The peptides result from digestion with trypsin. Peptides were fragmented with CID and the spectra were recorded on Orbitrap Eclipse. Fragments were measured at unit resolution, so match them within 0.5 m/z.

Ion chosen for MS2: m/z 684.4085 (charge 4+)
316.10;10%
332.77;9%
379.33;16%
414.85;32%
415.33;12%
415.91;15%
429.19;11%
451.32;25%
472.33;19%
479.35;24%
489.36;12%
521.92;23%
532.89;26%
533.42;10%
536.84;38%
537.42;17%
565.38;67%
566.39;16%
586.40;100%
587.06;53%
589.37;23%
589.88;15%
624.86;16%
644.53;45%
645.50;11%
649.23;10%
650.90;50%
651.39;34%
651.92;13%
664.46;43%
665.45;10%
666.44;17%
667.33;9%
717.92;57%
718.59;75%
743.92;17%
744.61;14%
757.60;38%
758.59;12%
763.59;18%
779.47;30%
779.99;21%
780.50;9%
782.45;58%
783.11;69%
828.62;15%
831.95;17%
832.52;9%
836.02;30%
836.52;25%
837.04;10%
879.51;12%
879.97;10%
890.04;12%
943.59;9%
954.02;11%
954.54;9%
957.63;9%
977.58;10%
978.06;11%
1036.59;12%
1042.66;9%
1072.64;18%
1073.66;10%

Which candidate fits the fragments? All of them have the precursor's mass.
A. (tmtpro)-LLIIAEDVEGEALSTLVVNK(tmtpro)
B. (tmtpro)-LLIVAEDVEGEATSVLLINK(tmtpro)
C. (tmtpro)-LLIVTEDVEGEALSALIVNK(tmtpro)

A
Matched b and y fragment ions: 19 for A, 5 for B and 6 for C.

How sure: 99%
Identified fragments: 332.77 -> y3²⁺, 451.32 -> y1, 489.36 -> y6²⁺, 532.89 -> y7²⁺, 565.38 -> y2, 566.39 -> y2 isotope, 589.37 -> y8²⁺, 644.53 -> b3, 645.50 -> b3 isotope, 664.46 -> y3, 665.45 -> y3 isotope, 717.92 -> y11²⁺, 743.92 -> b11²⁺, 757.60 -> b4, 758.59 -> b4 isotope, 763.59 -> y4, 779.47 -> b12²⁺, 782.45 -> y12²⁺, 828.62 -> b5, 831.95 -> y13²⁺, 836.02 -> b13²⁺, 879.51 -> b14²⁺, 954.02 -> y15²⁺, 957.63 -> b6, 977.58 -> y6 or b16-H2O²⁺, 1072.64 -> b7, 1073.66 -> b7 isotope